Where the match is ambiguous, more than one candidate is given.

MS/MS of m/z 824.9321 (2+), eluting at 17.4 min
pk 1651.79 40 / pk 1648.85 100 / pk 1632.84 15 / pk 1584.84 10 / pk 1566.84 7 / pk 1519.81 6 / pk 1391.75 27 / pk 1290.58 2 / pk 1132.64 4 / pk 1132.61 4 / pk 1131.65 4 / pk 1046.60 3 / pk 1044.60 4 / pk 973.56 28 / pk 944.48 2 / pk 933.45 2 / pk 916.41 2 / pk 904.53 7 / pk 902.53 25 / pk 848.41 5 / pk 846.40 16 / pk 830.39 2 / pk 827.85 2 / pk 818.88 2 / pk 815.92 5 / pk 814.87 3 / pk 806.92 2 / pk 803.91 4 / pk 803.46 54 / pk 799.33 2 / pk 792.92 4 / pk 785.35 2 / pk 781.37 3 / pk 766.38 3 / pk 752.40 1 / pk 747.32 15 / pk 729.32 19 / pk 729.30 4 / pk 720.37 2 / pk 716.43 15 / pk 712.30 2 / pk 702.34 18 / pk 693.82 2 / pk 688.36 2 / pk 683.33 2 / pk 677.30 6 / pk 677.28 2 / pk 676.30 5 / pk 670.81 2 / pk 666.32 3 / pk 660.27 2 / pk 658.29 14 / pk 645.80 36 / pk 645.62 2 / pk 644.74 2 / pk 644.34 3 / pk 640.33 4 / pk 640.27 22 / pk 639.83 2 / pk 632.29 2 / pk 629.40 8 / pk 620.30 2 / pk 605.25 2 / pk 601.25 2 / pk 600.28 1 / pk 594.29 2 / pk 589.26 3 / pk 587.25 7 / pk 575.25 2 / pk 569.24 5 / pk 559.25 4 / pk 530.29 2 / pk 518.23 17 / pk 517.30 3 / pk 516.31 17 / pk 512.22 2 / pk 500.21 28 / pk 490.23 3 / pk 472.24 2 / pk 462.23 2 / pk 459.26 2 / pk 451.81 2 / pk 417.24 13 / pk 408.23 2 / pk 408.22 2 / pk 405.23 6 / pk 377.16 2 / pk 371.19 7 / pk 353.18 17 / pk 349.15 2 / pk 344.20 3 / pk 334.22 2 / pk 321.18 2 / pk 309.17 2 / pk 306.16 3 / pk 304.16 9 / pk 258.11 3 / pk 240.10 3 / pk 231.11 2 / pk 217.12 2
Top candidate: EQLM(+15.99)SAAVSSIVIER
Reliability: firm, 99%
Competing matches: n/a
Elemental formula: C69H121N19O25S | Theoretical neutral mass: 1647.8502 Da | Error: -0.3 ppm | Explained intensity: 61% | Bonds covered: 13 of 14 | Protein match: Small ribosomal subunit protein uS3 (rpsC, B2UMT3) | Residues: 45-59 | Protein's organism: Akkermansia muciniphila | Neutral mass: 1647.850 Da | Order taken from the database: E14-R15
Peak labels: 304.16 [y2], 417.24 [y3], 516.31 [y4], 629.40 [y5], 716.43 [y6], 803.46 [y7], 902.53 [y8], 973.56 [y9], 1044.60 [y10], 1131.65 [y11], 639.83 [y12++], 1391.75 [y13], 1519.81 [y14], 258.11 [b2], 371.19 [b3], 518.23 [b4], 605.25 [b5], 676.30 [b6], 747.32 [b7], 846.40 [b8], 933.45 [b9], 240.10 [b2-H2O], 353.18 [b3-H2O], 500.21 [b4-H2O], 587.25 [b5-H2O], 658.29 [b6-H2O], 729.32 [b7-H2O], 916.41 [b9-NH3], 815.92 [p-H2O++], 1648.85 [p], 1132.64 [y11 isotope]

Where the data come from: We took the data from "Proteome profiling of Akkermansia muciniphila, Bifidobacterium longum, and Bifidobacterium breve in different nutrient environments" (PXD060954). Sampled organism(s): Akkermansia muciniphila ATCC BAA-835. The protein sample was treated with trypsin for digestion. Spectra were acquired on timsTOF Pro.